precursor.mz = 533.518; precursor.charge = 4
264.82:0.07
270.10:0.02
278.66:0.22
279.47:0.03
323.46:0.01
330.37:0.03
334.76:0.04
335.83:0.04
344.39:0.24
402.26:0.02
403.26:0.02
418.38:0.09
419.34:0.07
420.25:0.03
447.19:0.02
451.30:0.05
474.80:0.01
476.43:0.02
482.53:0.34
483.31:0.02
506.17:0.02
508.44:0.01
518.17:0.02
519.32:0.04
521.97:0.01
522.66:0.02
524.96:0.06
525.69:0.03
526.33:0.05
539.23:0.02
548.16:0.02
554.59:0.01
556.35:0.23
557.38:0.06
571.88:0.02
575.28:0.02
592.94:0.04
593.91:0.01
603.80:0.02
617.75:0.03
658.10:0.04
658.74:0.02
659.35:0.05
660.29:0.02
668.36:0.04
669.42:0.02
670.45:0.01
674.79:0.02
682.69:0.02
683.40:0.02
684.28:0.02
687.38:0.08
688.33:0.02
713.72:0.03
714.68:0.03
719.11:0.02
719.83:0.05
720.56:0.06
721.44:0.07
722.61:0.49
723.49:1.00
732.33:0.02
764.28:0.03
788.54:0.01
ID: (+304.21)-NHMPYTNAMVHEVQR, very high
Calculated mass: 2130.0424 Da | Explained intensity: 43% | Bonds covered: 5 of 14 | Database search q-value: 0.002
Fragment assignments: 722.61 y12^2, 482.53 y12^3, 344.39 b3^2, 556.35 b2, 278.66 b2^2, 687.38 b3, 557.38 b2+i, 659.35 a3, 592.94 y10^2, 668.36 y5, 402.26 y3, 688.33 b3+i, 669.42 y5+i

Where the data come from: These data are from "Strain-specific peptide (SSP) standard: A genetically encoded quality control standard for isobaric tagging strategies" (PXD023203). The specimen is from Mus musculus. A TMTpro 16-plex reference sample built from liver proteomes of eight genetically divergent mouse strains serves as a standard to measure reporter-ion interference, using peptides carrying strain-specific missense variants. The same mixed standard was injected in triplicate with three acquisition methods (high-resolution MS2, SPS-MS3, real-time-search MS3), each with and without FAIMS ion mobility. Sample conditions: material: liver; mixed channels: liver from 8 mouse strains (129S1/SvImJ, A/J, C57BL/6J, CAST/EiJ, NOD/ShiLtJ, NZO/HlLtJ, PWK/PhJ, WSB/EiJ). Digest: trypsin. MS/MS on Orbitrap Eclipse, fragmentation by CID. Low-resolution MS/MS; allow 0.5 m/z on fragment masses.